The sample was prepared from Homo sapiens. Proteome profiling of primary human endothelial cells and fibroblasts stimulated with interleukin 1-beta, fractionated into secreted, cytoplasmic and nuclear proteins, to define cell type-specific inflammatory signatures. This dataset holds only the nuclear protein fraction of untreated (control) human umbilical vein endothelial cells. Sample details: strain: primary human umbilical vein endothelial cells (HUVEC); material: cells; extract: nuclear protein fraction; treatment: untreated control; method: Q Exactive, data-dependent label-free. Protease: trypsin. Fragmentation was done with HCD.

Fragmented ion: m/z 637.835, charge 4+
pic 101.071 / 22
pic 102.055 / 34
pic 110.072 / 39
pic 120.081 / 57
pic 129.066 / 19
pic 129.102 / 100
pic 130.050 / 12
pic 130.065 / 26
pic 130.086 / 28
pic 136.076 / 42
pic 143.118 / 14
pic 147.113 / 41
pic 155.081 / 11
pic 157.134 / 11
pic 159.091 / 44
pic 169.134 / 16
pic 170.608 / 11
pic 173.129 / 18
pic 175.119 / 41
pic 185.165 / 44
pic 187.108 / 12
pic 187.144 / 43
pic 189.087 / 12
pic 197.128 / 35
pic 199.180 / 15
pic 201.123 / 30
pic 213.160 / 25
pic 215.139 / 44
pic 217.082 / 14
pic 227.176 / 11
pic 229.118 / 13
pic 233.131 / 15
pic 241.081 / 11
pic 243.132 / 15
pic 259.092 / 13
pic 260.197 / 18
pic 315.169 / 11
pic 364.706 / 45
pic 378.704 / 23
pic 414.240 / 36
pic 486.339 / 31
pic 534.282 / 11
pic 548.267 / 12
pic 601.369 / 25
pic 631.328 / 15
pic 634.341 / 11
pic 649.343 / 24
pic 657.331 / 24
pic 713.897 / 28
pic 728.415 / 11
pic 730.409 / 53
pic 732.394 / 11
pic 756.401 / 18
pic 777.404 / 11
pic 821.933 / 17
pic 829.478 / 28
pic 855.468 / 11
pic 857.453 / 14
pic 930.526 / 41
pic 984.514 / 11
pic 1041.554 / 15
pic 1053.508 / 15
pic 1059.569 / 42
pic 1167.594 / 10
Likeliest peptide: GRGPPPSWASEPERPSILSASELK
Confidence: fairly high, 90%
Other contenders: none
Modified residues: none
Theoretical neutral mass: 2547.3082 Da
Bonds covered: 8 of 23
From protein: Protein PRRC2C (PRRC2C, Q9Y520)
Protein positions: 280-303
Observed mass: 2547.311 Da
Assignments: y1 (147.113), y2 (260.197), y6 (634.341), y13(2+) (713.897), y15(2+) (821.933), y16(2+) (857.453), b5(2+) (233.131), b7 (649.343), y1-H2O (129.102), y1-NH3 (130.086), b7-H2O (631.328), immonium E (102.055), immonium W (159.091)